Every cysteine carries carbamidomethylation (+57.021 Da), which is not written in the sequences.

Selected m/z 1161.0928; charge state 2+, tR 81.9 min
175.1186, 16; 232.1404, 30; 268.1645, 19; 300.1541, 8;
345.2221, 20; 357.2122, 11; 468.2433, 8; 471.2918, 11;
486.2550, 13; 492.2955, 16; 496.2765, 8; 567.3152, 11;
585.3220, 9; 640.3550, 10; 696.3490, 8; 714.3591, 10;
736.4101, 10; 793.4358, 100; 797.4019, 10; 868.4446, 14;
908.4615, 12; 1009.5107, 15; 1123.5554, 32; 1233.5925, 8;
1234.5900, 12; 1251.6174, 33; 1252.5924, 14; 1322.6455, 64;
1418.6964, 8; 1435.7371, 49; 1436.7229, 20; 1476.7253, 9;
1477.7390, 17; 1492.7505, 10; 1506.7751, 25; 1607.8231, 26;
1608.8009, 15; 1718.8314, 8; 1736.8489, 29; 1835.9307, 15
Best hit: ATLAEVETALAQNTDGPFFLGR [0.99]
Precursor error: +0.5 ppm | Matched intensity: 85% | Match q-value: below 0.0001 | Source protein: Glutathione S-transferase (PTTT1_LOCUS6685, A0A8J9X3F9) | Species: Phaeodactylum tricornutum
Fragment assignments:
793.44	y7
1322.65	y12
1435.74	y13
1251.62	y11
1123.56	y10
232.14	y2
1736.85	y16
1607.82	y15
1506.78	y14
345.22	y3
268.16	b3-H2O
175.12	y1
492.30	y4
1835.93	y17
1009.51	y9
868.44	b9-H2O
486.26	b5
908.46	y8
1234.59	y11-NH3
567.32	b6-H2O
357.21	b4
736.41	y6
797.40	b8-H2O
714.36	b7
585.32	b6
1718.83	y16-H2O
300.15	internal AEV
468.24	b5-H2O
1418.70	y13-NH3
1233.59	y11-H2O
696.35	b7-H2O

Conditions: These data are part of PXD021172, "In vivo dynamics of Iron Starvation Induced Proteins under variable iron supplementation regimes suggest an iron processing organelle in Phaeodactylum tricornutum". The sample under study is from Phaeodactylum tricornutum. The study follows the in vivo localisation of fluorescently tagged iron starvation induced proteins in the diatom Phaeodactylum tricornutum under different iron sources and iron status. A global proteomic analysis compared iron-deficient cells with iron-deficient cells exposed to the siderophore-analogue gallium-desferrichrome (Ga(III)-DFCH) to identify cellular responses to siderophores. Sample conditions: material: cells. Cleavage enzyme: trypsin. Instrument = Q Exactive Plus.